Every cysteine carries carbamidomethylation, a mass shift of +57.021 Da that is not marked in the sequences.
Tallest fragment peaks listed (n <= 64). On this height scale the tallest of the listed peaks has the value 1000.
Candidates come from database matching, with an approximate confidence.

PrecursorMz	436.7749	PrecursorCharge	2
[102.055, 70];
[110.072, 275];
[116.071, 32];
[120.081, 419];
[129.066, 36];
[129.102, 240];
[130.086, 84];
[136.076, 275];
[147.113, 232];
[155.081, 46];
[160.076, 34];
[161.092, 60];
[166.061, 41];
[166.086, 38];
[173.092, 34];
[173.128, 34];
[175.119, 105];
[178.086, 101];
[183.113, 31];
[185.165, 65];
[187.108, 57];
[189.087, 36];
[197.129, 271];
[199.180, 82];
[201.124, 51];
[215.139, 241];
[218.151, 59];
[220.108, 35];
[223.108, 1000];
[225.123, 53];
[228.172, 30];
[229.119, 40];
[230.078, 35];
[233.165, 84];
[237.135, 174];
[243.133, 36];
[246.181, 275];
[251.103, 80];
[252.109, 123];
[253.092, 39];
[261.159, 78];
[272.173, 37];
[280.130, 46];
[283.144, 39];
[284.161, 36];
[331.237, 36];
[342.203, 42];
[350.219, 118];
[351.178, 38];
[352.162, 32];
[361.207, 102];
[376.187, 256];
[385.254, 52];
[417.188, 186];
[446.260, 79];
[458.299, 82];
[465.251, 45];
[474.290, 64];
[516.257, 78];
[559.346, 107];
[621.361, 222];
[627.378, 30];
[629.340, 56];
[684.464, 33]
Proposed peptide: TSLLPTIK [90%]
Precursor error: -3.0 ppm
Precursor neutral mass: 871.535 Da
Order not shown by the fragments: T1-S2, P5-I7
Peaks accounted for: 129.102 = y1-H2O, 130.086 = y1-NH3, 147.113 = y1, 161.092 = a2, 189.087 = b2, 284.161 = b3-H2O, 458.299 = y4, 684.464 = y6

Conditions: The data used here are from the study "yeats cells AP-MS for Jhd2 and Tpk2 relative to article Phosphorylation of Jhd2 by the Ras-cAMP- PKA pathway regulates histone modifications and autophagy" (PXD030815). Sample origin: Saccharomyces cerevisiae. Sample details: material: affinity-purified protein complexes from cell lysate; medium: YPD rich medium; time: grown to OD600 1.0; extract: anti-FLAG or IgG bead affinity purification, on-bead trypsin digest. The digest was prepared with trypsin. Instrument: Q Exactive HF (fragmentation by HCD).